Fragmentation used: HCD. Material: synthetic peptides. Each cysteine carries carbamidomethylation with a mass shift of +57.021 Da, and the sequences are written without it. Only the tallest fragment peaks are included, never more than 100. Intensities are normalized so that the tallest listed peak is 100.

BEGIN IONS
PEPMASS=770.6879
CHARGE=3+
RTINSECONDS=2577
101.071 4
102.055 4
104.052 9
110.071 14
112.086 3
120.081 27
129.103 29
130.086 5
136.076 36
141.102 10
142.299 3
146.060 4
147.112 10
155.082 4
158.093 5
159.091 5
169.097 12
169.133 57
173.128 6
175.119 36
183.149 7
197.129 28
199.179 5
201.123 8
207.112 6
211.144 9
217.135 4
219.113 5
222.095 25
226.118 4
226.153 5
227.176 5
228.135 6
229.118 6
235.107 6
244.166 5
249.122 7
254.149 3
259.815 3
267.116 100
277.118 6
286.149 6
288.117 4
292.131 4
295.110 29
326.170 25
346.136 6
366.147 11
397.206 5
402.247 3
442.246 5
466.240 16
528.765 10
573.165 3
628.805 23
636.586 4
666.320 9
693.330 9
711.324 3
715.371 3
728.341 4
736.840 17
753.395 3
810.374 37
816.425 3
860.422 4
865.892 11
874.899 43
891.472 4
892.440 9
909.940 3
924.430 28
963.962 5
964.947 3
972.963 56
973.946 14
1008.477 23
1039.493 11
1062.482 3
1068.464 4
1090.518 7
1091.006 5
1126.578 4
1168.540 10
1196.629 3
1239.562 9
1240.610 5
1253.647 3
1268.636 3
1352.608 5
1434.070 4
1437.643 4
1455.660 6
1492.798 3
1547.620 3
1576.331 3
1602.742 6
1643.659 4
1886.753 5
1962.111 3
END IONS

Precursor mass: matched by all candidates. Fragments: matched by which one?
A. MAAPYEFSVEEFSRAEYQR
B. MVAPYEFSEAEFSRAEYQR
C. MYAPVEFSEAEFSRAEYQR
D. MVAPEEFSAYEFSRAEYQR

C, MYAPVEFSEAEFSRAEYQR.

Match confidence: 99%
Explained peaks: 267.12 a2, 169.13 int(PV-CO), 972.96 y16 2+, 874.90 y14 2+, 810.37 y13 2+, 175.12 y1, 136.08 imm. Y, 295.11 b2, 924.43 y15 2+, 197.13 int(PV), 120.08 imm. F, 326.17 int(PVE), 1008.48 y17 2+, 628.81 y10 2+, 736.84 y12 2+, 466.24 y3, 169.10 int(AP), 865.89 y14-H2O 2+, 1039.49 y8-NH3, 366.15 b3, 1168.54 y9-NH3, 141.10 int(AP-CO), 528.77 y8 2+, 666.32 y5, 1239.56 y10-NH3, 104.05 imm. M, 693.33 y11 2+, 201.12 int(VE-CO), 249.12 int(EF-CO), 286.15 y2-NH3, 1455.66 y12-NH3, 277.12 int(EF), 207.11 int(YA-CO), 229.12 int(VE), 235.11 int(YA), 158.09 y1-NH3, 963.96 y16-H2O 2+, 397.21 int(APVE), 102.06 imm. E, 101.07 imm. Q, 288.12 int(SEA), 1068.46 b18 2+, 292.13 int(YQ), 112.09 imm. R-NH3